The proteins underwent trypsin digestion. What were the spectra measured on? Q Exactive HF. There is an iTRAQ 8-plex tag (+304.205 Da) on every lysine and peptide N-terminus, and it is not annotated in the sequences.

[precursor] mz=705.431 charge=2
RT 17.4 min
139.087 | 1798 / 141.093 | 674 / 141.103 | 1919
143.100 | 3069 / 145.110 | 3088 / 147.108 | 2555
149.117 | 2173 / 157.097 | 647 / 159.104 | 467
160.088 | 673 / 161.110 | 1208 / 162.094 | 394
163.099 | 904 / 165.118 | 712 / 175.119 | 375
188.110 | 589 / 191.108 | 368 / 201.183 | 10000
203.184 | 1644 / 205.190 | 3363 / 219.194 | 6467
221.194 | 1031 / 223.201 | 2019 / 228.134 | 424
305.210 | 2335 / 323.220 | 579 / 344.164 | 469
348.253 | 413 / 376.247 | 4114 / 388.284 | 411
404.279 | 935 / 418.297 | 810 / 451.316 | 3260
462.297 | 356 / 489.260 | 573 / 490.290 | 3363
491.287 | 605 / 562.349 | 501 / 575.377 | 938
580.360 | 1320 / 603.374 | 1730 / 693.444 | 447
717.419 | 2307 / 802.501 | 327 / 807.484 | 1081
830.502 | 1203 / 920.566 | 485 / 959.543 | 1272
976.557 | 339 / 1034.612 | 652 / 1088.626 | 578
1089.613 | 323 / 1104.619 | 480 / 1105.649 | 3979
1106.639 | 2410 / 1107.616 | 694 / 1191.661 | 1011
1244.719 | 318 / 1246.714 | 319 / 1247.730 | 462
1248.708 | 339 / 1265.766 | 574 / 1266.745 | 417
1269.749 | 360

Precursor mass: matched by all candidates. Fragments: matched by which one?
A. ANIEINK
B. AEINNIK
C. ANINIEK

The answer is C, ANINIEK.

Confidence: near certain, 99%
Ion assignments: [(305.210, "tag ion"), (348.253, "a1"), (376.247, "b1"), (451.316, "y1"), (462.297, "a2"), (490.290, "b2"), (562.349, "y2-H2O"), (575.377, "a3"), (580.360, "y2"), (603.374, "b3"), (693.444, "y3"), (717.419, "b4"), (802.501, "a5"), (807.484, "y4"), (830.502, "b5"), (920.566, "y5"), (959.543, "b6"), (1034.612, "y6")]